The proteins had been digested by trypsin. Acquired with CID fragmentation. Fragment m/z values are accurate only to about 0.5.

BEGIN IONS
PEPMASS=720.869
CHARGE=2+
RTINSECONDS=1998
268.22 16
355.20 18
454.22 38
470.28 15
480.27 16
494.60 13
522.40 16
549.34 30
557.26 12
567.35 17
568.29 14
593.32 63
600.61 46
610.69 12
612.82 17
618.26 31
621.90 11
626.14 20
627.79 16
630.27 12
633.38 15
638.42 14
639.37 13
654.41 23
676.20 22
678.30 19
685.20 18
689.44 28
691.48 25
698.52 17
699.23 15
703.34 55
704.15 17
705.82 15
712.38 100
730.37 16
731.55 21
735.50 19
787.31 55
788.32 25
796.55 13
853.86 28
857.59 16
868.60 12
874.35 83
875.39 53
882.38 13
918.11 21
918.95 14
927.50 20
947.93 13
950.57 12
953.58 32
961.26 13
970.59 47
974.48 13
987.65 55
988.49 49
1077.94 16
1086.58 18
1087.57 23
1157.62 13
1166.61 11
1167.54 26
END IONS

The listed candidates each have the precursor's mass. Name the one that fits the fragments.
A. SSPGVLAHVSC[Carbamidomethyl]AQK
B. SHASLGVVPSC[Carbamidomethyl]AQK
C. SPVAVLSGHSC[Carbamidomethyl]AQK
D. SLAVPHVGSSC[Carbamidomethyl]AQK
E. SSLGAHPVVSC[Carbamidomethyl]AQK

Pick C, SPVAVLSGHSC[Carbamidomethyl]AQK.

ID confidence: very strong, 99%
Peak identities:
b4	355.20
b5	454.22
b6-H2O	549.34
b6	567.35
y5	593.32
b7	654.41
y6	730.37
y7	787.31
y7 13C	788.32
y8	874.35
y8 13C	875.39
y9	987.65
y10	1086.58
y11	1157.62
b12	1166.61